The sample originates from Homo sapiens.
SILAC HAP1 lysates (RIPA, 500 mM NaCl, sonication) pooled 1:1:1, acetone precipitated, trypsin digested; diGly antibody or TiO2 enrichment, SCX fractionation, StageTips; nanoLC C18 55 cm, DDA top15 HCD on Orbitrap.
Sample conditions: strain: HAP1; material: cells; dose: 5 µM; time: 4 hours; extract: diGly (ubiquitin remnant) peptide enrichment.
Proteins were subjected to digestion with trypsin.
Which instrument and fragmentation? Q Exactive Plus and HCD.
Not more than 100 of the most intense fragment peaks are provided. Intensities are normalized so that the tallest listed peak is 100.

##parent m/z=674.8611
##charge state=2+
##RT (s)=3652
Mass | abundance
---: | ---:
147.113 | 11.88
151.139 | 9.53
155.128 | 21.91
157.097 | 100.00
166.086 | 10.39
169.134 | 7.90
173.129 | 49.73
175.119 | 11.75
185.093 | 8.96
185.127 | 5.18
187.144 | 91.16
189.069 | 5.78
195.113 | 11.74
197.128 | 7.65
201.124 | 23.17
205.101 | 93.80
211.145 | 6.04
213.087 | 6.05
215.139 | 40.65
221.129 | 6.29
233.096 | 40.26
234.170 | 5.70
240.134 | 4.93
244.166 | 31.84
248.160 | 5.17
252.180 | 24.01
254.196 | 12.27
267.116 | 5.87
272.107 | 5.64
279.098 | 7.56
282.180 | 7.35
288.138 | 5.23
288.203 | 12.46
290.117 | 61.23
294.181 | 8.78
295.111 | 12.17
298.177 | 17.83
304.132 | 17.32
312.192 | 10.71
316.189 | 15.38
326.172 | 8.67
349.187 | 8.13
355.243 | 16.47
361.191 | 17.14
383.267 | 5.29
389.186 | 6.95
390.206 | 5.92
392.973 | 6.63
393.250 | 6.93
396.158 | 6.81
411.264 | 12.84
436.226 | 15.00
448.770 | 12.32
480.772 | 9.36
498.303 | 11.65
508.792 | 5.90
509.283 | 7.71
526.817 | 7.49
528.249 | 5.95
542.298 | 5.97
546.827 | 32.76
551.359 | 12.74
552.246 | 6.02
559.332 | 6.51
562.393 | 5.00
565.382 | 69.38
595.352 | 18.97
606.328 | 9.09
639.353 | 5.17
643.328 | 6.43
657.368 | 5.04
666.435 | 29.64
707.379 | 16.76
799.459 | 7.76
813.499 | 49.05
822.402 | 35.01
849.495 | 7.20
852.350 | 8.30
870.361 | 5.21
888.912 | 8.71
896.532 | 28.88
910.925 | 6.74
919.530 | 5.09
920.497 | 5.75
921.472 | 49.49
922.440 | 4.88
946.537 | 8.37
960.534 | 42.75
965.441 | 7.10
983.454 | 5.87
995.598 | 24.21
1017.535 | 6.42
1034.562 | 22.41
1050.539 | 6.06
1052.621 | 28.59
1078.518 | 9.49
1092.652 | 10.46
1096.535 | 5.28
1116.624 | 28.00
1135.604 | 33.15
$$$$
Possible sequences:
1. TMGVM[Oxidation]FTPLTVK[Label:13C(6)15N(2)] - 0.99
Calculated monoisotopic mass: 1347.7022 Da | Backbone bonds with an ion: 9 of 11 | Protein's organism: Homo sapiens | Residues the ladder does not order: T1-M2, P8-L9
Interpreted peaks: 155.13 = y1+, 205.10 = a2+, 233.10 = b2+, 254.20 = y2+, 272.11 = b3-H2O+, 288.14 = internal MGV, 290.12 = b3+, 294.18 = internal TPL-H2O, 304.13 = internal GVM[Oxidation], 312.19 = internal TPL, 355.24 = y3+, 361.19 = a4+, 389.19 = b4+, 396.16 = internal M[Oxidation]FT, 411.26 = internal PLTV, 448.77 = y8-CH4SO++, 480.77 = y8++, 565.38 = y5+, 666.44 = y6+, 813.50 = y7+, 896.53 = y8-CH4SO+, 960.53 = y8+, 995.60 = y9-CH4SO+, 1052.62 = y10-CH4SO+, 1116.62 = y10+